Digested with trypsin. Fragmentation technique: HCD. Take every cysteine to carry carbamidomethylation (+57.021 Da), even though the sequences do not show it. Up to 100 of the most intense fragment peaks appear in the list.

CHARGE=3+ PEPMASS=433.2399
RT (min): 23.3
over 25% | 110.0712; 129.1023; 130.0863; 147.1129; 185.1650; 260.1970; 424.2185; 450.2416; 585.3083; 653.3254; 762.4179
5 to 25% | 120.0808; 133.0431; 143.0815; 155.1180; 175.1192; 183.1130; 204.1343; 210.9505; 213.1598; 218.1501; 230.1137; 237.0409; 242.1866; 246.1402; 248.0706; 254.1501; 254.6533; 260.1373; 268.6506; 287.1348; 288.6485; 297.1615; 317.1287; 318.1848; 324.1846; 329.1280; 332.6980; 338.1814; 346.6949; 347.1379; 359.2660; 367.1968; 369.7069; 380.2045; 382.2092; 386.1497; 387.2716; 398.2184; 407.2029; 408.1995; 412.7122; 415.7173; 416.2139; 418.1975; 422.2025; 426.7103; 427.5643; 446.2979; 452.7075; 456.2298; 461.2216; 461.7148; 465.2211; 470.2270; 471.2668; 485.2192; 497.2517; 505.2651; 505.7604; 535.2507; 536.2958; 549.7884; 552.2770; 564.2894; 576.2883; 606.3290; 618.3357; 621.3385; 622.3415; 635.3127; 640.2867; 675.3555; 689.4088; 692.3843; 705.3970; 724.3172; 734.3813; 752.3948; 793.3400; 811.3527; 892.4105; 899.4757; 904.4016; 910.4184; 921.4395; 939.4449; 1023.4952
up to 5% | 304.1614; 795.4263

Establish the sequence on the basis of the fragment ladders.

Precursor: m/z 433.2399; charge: 3+; neutral mass: 1296.698 Da.

y ions: C-terminus first, starting mass water plus a proton (19.018):
y1 147.1129: +128.0951 = K
y2 260.1970: +113.0841 = L/I
y3 359.2660: +99.0690 = V
y4 446.2979: +87.0319 = S
y5 606.3290: +160.0311 = C(+57.02)
y6 705.3970: +99.0680 = V
y7 762.4179: +57.0209 = G
y8 899.4757: +137.0578 = H
Last y ion to whole peptide (MH+): 398.23 = a gap, not read here

Start at 1.007 (a proton) and follow the b series from the N-terminus:
b? 536.2958: +535.2885 = a gap, not read here
b? 692.3843: +156.0885 = a gap consistent with R, or G + V
b? 939.4449: +247.0606 = a gap consistent with C(+57.02) + S
From the end of the b ladder to the whole peptide (MH+, less water): 340.25 = a gap, not read here

What the steps support is <398.23>HGVCSVLK; they leave the rest open. I and L are not distinguished.

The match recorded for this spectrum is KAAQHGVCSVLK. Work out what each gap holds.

398.23 Da is KAAQ, whose residues add up to 398.228.
Its calculated mass is 1296.697 Da, and the precursor gives 1296.698.

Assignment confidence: 99%
Fragment ions: y1 at 147.1129; y2 at 260.1970; y3 at 359.2660; y4 at 446.2979; y5 at 606.3290; y6 at 705.3970; y7 at 762.4179; y8 at 899.4757; y8^2 at 450.2416; y10^2 at 549.7884; y11^2 at 585.3083; b5 at 536.2958; b5^2 at 268.6506; b6^2 at 297.1615; b7 at 692.3843; b7^2 at 346.6949; b8^2 at 426.7103; b9 at 939.4449; b9^2 at 470.2270; y1-H2O at 129.1023; y1-NH3 at 130.0863; y2-H2O at 242.1866; y9-H2O^2 at 505.2651; y9-NH3^2 at 505.7604; b2-NH3 at 183.1130; b3-NH3 at 254.1501; b4-NH3 at 382.2092; b5-NH3^2 at 260.1373; b6-NH3 at 576.2883; b6-NH3^2 at 288.6485; b7-NH3 at 675.3555; b7-NH3^2 at 338.1814; b8-NH3^2 at 418.1975; b9-H2O at 921.4395; b9-H2O^2 at 461.2216; b9-NH3^2 at 461.7148; precursor-NH3^3 at 427.5643; int. AA at 143.0815; int. VL-CO at 185.1650; int. VL at 213.1598; int. CS at 248.0706; int. GVC at 317.1287; int. VCS-H2O at 329.1280; int. VCS at 347.1379; int. AAQH at 408.1995; imm. H at 110.0712; imm. C(cam) at 133.0431